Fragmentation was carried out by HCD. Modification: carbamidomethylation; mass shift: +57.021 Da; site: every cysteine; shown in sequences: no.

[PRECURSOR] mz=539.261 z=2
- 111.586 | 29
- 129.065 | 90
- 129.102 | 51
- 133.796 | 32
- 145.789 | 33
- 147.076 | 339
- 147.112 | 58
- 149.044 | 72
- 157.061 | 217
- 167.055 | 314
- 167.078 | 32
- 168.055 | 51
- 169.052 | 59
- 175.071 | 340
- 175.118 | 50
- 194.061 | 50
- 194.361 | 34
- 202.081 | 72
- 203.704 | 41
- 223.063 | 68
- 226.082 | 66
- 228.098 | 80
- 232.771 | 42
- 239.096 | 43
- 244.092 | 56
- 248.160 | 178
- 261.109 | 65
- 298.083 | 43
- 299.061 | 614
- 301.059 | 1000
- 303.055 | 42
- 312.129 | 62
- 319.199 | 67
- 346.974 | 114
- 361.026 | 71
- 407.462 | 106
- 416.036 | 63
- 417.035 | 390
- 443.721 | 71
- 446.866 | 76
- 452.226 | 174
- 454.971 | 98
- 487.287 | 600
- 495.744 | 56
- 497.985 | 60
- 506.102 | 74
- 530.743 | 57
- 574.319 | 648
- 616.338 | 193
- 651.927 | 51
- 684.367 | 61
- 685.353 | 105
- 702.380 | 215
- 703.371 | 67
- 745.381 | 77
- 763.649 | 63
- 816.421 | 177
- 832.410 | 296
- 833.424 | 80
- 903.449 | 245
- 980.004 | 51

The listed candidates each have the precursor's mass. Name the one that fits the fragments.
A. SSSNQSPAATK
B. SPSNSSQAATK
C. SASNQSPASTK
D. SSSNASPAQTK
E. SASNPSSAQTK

The answer is SSSNQSPAATK, option A. b and y ions matched to peaks: 11 for A, 4 for B, 4 for C, 8 for D and 4 for E.

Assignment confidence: confident
Explained peaks: 147.112 = y1, 248.160 = y2, 319.199 = y3, 487.287 = y5, 574.319 = y6, 702.380 = y7, 816.421 = y8, 903.449 = y9, 452.226 = y9++, 495.744 = y10++, 175.071 = b2, 129.102 = y1-H2O, 684.367 = y7-H2O, 685.353 = y7-NH3, 443.721 = y9-NH3++, 157.061 = b2-H2O, 244.092 = b3-H2O, 147.076 = a2, 530.743 = precursor-NH3++, 202.081 = int SN